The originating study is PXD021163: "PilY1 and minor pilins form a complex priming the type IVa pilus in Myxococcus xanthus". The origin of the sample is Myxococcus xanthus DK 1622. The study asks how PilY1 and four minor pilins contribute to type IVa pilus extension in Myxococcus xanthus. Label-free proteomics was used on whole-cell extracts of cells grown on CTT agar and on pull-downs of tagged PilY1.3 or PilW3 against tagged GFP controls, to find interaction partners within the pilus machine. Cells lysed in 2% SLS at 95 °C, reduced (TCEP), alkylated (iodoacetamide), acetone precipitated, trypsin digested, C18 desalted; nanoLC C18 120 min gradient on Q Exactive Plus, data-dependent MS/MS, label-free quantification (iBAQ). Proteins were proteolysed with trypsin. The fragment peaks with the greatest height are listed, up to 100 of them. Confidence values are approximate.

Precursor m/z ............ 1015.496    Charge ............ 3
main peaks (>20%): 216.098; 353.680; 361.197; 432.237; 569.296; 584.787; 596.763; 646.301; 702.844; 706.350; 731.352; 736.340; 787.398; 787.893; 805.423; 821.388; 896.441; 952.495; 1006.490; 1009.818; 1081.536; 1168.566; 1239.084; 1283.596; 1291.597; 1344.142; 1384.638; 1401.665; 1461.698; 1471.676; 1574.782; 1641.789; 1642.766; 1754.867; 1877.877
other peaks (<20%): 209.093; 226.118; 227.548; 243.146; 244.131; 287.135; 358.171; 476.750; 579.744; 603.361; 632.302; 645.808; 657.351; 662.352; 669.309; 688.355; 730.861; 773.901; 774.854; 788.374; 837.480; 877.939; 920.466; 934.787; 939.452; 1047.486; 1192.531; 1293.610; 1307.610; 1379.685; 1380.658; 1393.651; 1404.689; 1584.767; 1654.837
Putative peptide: NKDFTDRDAQVLGLSTDSEFVHHAWR
Match probability: 99%
PTMs: none
Elemental formula: C133H198N40O43
Calculated monoisotopic mass: 3043.4536 Da
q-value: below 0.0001
Protein's organism: Myxococcus xanthus
Residues the ladder does not order: N1-K2, F4-V11, W25-R26
Fragment ions: b2-17 226.118, b2 243.146, KD internal 244.131, y5^2 353.680, b3 358.171, y2 361.197, y3 432.237, y7^2 476.750, y4 569.296, y9^2 584.787, b11^2 645.808, y5 706.350, b13^2 730.861, y12^2 736.340, b14^2 787.398, b14^2 iso1 787.893, y6 805.423, y14^2 821.388, y15^2 877.939, y23^3 896.441, y24^3 934.787, y7 952.495, p-17^3 1009.818, y8 1081.536, y9 1168.566, y10 1283.596, y23^2 1344.142, y11 1384.638, y24^2 1401.665, y12 1471.676, y13 1584.767, y14 1641.789, y15 1754.867